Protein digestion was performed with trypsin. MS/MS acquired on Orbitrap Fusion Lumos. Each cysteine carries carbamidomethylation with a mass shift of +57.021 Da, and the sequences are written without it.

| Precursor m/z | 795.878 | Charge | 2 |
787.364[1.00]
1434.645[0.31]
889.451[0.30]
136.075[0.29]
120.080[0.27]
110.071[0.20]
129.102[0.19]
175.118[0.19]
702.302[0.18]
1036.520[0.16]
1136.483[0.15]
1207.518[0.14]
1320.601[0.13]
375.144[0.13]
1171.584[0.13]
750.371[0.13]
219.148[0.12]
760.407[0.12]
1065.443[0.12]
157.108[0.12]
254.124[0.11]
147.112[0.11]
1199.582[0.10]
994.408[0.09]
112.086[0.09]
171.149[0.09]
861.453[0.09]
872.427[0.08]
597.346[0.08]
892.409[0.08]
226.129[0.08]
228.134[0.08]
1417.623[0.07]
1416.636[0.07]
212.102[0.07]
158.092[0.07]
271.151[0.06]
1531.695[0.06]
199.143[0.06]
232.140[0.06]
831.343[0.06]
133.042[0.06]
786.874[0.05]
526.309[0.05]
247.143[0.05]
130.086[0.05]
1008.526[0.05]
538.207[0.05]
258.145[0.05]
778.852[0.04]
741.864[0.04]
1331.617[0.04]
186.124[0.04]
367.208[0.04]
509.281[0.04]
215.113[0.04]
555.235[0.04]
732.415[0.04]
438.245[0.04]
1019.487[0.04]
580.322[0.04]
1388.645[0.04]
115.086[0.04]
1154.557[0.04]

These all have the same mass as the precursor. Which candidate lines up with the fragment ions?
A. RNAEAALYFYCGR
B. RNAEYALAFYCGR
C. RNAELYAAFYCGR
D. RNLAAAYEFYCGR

D
The matched b and y ions number 11 for A, 11 for B, 11 for C and 19 for D.

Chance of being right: 0.99
Ions assigned:
  112.086 Imm-R-NH3
  120.080 Imm-F
  133.042 Imm-C(cam)
  136.075 Imm-Y
  157.108 y1-H2O
  158.092 y1-NH3
  175.118 y1
  215.113 y2-NH3
  228.134 int(NL)
  232.140 y2
  254.124 b2-NH3
  271.151 b2
  367.208 b3-NH3
  375.144 y3-NH3
  438.245 b4-NH3
  509.281 b5-NH3
  526.309 b5
  538.207 y4-NH3
  555.235 y4
  580.322 b6-NH3
  597.346 b6
  702.302 y5
  732.415 a7
  760.407 b7
  786.874 precursor-H2O^2+
  787.364 precursor-NH3^2+
  831.343 y6
  861.453 a8
  872.427 b8-NH3
  889.451 b8
  994.408 y7
  1008.526 a9
  1019.487 b9-NH3
  1036.520 b9
  1065.443 y8
  1136.483 y9
  1171.584 a10
  1199.582 b10
  1207.518 y10
  1320.601 y11
  1388.645 a12
  1416.636 b12
  1417.623 y12-NH3
  1434.645 y12